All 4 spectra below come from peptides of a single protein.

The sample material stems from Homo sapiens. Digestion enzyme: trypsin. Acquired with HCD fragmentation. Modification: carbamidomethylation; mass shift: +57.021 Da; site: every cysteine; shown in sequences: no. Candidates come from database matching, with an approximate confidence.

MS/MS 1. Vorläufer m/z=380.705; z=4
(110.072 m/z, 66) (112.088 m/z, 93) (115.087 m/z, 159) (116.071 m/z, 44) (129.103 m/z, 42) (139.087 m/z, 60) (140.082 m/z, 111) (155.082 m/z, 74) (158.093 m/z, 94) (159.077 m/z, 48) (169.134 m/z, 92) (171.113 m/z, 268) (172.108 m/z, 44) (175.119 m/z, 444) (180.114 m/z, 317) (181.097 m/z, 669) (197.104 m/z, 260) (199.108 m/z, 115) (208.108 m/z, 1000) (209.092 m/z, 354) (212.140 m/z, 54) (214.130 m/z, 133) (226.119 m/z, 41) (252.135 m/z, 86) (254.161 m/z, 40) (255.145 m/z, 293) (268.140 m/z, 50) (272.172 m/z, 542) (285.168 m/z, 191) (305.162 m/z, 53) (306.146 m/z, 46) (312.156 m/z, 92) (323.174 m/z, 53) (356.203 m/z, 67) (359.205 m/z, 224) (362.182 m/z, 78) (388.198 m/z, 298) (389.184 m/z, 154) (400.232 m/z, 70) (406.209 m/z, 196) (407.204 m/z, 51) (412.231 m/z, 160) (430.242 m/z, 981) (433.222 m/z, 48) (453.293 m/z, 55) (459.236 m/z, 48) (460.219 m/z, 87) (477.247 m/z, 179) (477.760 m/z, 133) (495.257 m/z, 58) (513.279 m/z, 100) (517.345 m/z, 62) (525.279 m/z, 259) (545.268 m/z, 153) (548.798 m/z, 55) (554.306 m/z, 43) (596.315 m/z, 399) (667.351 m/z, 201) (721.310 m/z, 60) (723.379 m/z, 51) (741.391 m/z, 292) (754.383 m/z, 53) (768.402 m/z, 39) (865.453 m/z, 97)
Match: QPPTAAGRPVDASPR
Est. probability: 99%
Identified fragments: {"175.119": "y1", "272.172": "y2", "359.205": "y3", "430.242": "y4", "545.268": "y5", "741.391": "y7", "477.760": "y9++", "513.279": "y10++", "548.798": "y11++", "226.119": "b2", "323.174": "b3", "495.257": "b5", "158.093": "y1-NH3", "254.161": "y2-H2O", "255.145": "y2-NH3", "412.231": "y4-H2O", "723.379": "y7-H2O", "208.108": "b2-H2O", "209.092": "b2-NH3", "305.162": "b3-H2O", "306.146": "b3-NH3", "406.209": "b4-H2O", "477.247": "b5-H2O", "159.077": "int(AS)", "171.113": "int(PT-CO)", "181.097": "int(PT-H2O)", "199.108": "int(PT)", "214.130": "int(GR)", "285.168": "int(AGR)", "312.156": "int(PVD)", "356.203": "int(AAGR)", "554.306": "int(PTAAGR)", "112.088": "immonium R-NH3"}

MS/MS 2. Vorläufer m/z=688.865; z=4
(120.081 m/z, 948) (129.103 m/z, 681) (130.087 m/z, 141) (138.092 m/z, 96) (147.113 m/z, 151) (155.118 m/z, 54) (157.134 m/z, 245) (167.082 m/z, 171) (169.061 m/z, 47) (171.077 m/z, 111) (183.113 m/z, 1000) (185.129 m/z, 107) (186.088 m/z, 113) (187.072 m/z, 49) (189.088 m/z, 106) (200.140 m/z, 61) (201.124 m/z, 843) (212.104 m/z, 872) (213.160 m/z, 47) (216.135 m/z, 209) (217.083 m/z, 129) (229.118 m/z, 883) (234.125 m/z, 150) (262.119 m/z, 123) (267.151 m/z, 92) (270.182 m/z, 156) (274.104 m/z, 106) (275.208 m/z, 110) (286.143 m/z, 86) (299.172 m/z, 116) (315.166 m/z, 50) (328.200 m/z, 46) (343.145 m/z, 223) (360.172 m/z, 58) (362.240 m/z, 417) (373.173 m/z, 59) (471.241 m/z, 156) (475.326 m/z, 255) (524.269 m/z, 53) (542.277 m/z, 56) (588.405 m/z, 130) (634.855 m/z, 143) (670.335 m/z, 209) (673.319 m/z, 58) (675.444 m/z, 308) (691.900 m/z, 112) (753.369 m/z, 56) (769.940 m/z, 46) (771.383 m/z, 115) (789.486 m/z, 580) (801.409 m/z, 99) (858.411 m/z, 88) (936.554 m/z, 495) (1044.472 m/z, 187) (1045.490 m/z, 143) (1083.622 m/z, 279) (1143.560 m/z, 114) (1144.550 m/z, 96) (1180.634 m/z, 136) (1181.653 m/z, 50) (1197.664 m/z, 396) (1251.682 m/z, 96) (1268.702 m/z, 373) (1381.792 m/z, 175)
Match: IDPNMKAGATSEGVLANFFNSLLSKK
Est. probability: 99%
Identified fragments: {"147.113": "y1", "275.208": "y2", "362.240": "y3", "475.326": "y4", "588.405": "y5", "675.444": "y6", "789.486": "y7", "936.554": "y8", "1083.622": "y9", "1197.664": "y10", "1268.702": "y11", "634.855": "y11++", "1381.792": "y12", "229.118": "b2", "129.103": "y1-H2O", "130.087": "y1-NH3", "1180.634": "y10-NH3", "1251.682": "y11-NH3", "753.369": "b7-NH3", "201.124": "a2", "157.134": "int(LA-CO)", "169.061": "int(EG-H2O)", "171.077": "int(TS-H2O)", "185.129": "int(LA)", "186.088": "int(AN)", "187.072": "int(EG)", "189.088": "int(TS)", "200.140": "int(KA)", "212.104": "int(PN)", "213.160": "int(VL)", "216.135": "int(SK)", "217.083": "int(SE)", "234.125": "int(NF-CO)", "262.119": "int(NF)", "270.182": "int(GVL)", "274.104": "int(SEG)", "286.143": "int(EGV)", "299.172": "int(LAN)", "315.166": "int(NSL)", "328.200": "int(KAGA)", "343.145": "int(PNM)", "373.173": "int(SEGV)", "471.241": "int(PNMK)", "542.277": "int(PNMKA)", "120.081": "immonium F"}

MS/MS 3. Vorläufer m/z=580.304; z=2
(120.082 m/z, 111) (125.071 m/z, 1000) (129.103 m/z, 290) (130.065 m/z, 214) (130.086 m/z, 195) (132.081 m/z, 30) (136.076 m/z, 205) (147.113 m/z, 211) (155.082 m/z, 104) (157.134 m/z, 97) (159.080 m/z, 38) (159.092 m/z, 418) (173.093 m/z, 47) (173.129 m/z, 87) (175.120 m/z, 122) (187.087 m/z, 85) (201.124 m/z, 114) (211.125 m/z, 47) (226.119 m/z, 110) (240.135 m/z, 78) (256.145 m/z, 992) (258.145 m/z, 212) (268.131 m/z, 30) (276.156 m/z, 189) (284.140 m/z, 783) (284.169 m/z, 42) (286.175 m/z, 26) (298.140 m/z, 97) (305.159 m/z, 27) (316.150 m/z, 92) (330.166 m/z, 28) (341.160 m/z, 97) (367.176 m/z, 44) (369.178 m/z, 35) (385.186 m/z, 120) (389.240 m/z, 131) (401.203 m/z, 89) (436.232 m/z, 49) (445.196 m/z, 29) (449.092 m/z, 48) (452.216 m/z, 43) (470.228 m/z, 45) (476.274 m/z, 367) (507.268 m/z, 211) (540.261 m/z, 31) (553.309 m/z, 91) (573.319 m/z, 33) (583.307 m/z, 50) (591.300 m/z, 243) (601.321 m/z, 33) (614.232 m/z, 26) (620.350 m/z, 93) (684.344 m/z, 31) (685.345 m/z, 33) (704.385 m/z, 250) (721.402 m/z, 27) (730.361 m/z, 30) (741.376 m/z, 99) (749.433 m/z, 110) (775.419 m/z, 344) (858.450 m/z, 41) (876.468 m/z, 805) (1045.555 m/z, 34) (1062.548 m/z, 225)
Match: PWTALDSLQ(+0.98)K
Est. probability: 99%
Identified fragments: {"147.113": "y1", "276.156": "y2", "389.240": "y3", "476.274": "y4", "591.300": "y5", "704.385": "y6", "775.419": "y7", "876.468": "y8", "1062.548": "y9", "284.140": "b2", "385.186": "b3", "129.103": "y1-H2O", "130.086": "y1-NH3", "258.145": "y2-H2O", "858.450": "y8-H2O", "367.176": "b3-H2O", "256.145": "a2", "155.082": "int(TA-H2O)", "173.093": "int(TA)", "173.129": "int(SL-CO)", "201.124": "int(SL)", "286.175": "int(TAL)", "298.140": "int(LDS-H2O)", "316.150": "int(LDS)", "330.166": "int(SLQ(+0.98))", "401.203": "int(TALD)", "445.196": "int(DSLQ(+0.98))", "159.092": "immonium W"}

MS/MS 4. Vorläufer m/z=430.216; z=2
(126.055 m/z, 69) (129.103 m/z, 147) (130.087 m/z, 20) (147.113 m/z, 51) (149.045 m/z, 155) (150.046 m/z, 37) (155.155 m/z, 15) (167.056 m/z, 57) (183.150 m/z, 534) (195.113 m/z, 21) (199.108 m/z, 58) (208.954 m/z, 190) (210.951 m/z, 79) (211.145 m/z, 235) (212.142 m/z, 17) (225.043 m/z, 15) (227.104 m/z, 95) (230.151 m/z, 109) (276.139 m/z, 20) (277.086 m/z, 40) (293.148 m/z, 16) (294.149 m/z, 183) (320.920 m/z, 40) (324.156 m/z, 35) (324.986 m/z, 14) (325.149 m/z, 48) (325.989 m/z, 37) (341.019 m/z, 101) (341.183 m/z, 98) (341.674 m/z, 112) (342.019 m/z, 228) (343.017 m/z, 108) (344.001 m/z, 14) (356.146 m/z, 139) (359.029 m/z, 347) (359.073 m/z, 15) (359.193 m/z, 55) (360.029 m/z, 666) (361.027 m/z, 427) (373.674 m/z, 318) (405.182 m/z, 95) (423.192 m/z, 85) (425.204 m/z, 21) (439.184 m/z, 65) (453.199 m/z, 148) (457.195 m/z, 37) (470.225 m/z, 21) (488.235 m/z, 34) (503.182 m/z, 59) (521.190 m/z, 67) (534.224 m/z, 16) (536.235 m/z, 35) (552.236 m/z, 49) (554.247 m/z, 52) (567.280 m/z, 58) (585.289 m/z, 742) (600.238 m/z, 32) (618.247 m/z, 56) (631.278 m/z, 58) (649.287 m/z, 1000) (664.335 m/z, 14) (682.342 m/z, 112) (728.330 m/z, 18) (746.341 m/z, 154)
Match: IPPEEM(+15.99)K
Est. probability: 99%
Identified fragments: {"147.113": "y1", "294.149": "y2", "423.192": "y3", "552.236": "y4", "649.287": "y5", "325.149": "y5++", "746.341": "y6", "373.674": "y6++", "211.145": "b2", "129.103": "y1-H2O", "130.087": "y1-NH3", "230.151": "y2-CH4SO", "276.139": "y2-H2O", "359.193": "y3-CH4SO", "405.182": "y3-H2O", "488.235": "y4-CH4SO", "534.224": "y4-H2O", "585.289": "y5-CH4SO", "631.278": "y5-H2O", "293.148": "y5-CH4SO++", "682.342": "y6-CH4SO", "728.330": "y6-H2O", "341.674": "y6-CH4SO++", "183.150": "a2", "324.156": "int(PPE)", "356.146": "int(PEE)", "453.199": "int(PPEE)", "503.182": "int(PEEM(+15.99))", "600.238": "int(PPEEM(+15.99))"}

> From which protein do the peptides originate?
Cytoplasmic dynein 1 light intermediate chain 1 (DYNC1LI1, Q9Y6G9).

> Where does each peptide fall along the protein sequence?
PWTALDSLQK (155-164), IPPEEMK (178-184), QPPTAAGRPVDASPR (386-400), IDPNMKAGATSEGVLANFFNSLLSKK (430-455).

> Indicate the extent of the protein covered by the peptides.
58 of 523 amino acid residues (11%).